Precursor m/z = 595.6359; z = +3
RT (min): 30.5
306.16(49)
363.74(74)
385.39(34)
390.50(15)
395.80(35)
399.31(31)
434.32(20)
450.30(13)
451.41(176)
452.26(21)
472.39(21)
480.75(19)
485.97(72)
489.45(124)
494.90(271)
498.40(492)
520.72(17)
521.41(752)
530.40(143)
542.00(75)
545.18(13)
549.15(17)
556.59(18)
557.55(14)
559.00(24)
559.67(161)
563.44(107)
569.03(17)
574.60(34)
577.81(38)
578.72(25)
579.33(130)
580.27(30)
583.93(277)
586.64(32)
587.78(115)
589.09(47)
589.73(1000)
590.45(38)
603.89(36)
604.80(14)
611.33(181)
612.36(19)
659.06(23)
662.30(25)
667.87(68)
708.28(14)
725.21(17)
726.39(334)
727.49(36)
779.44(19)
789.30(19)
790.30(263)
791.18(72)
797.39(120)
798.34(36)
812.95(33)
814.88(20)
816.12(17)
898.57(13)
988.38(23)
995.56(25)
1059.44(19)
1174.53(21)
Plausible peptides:
  (+304.21)-NC(+57.02)PNPTADC(+57.02)K(+304.21): 0.99
Calculated monoisotopic mass: 1783.8842 Da
Precursor error: +0.9 ppm
Matched intensity: 77%
Protein: CD59 glycoprotein (CD59, P13987)
Residues: 30-39
Organism: Homo sapiens
Measured neutral mass: 1783.886 Da
Termini: one end was not made by the enzyme
Fragment matches:
- 306.16: y2²⁺
- 363.74: y3²⁺
- 399.31: y4²⁺
- 451.41: y1
- 452.26: y1 isotope
- 489.45: y6-H2O²⁺
- 494.90: b6²⁺
- 498.40: y6²⁺
- 521.41: b7-H2O²⁺
- 530.40: b7²⁺
- 579.33: b2
- 580.27: b2 isotope
- 587.78: b8²⁺
- 589.73: p-H2O³⁺
- 603.89: y8²⁺
- 611.33: y2
- 612.36: y2 isotope
- 667.87: b9²⁺
- 726.39: y3
- 727.49: y3 isotope
- 790.30: b4
- 791.18: b4 isotope
- 797.39: y4
- 798.34: y4 isotope
- 988.38: b6
- 995.56: y6
- 1174.53: b8

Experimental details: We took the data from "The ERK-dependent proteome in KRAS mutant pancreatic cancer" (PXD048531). This one is from Homo sapiens. Protein digestion was performed with trypsin. The peptide ions were fragmented by CID; the mass spectrometer was Orbitrap Fusion Lumos. Fragment m/z values are accurate only to about 0.5.